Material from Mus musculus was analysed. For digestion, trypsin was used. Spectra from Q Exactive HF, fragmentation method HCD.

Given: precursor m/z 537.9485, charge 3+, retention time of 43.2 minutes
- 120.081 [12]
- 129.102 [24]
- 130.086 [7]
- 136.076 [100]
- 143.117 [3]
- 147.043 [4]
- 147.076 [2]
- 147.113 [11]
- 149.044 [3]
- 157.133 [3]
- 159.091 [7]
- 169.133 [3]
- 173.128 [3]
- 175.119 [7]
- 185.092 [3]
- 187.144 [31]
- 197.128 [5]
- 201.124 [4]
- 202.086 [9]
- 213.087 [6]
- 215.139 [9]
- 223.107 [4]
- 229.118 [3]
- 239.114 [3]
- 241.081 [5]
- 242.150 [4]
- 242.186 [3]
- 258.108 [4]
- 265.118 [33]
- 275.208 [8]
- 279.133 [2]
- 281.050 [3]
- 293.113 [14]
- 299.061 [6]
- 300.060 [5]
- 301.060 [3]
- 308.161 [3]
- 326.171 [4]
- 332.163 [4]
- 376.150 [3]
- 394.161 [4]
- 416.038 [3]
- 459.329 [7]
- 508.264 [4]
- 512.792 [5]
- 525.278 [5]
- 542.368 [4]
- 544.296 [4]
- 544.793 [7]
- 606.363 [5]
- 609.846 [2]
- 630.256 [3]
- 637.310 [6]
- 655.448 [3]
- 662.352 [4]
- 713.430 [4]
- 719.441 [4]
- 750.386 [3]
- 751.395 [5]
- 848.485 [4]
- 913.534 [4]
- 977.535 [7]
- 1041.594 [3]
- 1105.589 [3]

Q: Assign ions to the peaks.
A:
147.113  y1 +K
275.208  y2 +K
459.329  y4 +AL
606.363  y5 +M(ox)
719.441  y6 +L
848.485  y7 +E
977.535  y8 +E
1105.589  y9 +Q
609.846  y10++ +L
293.113  b2 +YE
394.161  b3 +T
129.102  y1-H2O
130.086  y1-NH3
542.368  y5-CH4SO
655.448  y6-CH4SO
913.534  y8-CH4SO
1041.594  y9-CH4SO
544.296  y9-H2O++
544.793  y9-NH3++
376.150  b3-H2O
265.118  a2
187.144  internal-TL-CO
197.128  internal-TL-H2O
215.139  internal-TL
242.150  internal-LQ
242.186  internal-LK
258.108  internal-QE
332.163  internal-LM(ox)A
136.076  Imm-Y

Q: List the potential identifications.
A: YETLQEELM(ox)ALKK
Confidence: firm, 99%

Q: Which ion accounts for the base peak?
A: What appears at m/z 136.076 is Imm-Y, namely the immonium ion of tyrosine.